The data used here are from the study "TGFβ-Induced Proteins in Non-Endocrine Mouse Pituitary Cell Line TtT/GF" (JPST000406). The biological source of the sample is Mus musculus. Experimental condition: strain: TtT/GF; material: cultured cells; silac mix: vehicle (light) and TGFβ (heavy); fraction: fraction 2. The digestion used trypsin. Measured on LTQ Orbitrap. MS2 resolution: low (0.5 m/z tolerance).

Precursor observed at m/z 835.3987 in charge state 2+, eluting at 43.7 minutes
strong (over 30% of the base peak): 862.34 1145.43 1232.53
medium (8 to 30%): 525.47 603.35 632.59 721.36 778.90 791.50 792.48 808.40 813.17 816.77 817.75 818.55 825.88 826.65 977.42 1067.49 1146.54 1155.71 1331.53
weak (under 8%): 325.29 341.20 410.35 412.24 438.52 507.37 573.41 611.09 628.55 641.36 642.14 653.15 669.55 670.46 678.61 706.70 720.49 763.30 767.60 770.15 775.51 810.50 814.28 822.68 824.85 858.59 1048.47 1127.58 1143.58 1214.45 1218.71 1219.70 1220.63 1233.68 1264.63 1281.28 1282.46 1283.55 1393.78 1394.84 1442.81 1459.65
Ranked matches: {"LPQVSPADSGDYVC[Carbamidomethyl]R[Label:13C(6)]": 0.99}
Mass error: -2.7 ppm; Protein match: Basement membrane-specific heparan sulfate proteoglycan core protein (Hspg2, E9PZ16); Protein positions: 2103-2117; Species: Mus musculus; Neutral mass: 1668.783 Da; Residues whose order the peaks leave open: S9-D11, Y12-V13, C14-R15
Marked peaks: 341.20: y2+ | 410.35: a4+ | 507.37: b5-H2O+ | 573.41: y10++ | 603.35: y4+ | 721.36: y13-H2O++ | 778.90: y14++ | 791.50: b8-NH3+ | 808.40: b8+ | 862.34: y7+ | 977.42: y8+ | 1048.47: y9+ | 1067.49: b11+ | 1127.58: y10-H2O+ | 1145.43: y10+ | 1146.54: y10+ isotope | 1214.45: y11-H2O+ | 1232.53: y11+ | 1233.68: y11+ isotope | 1331.53: y12+ | 1459.65: y13+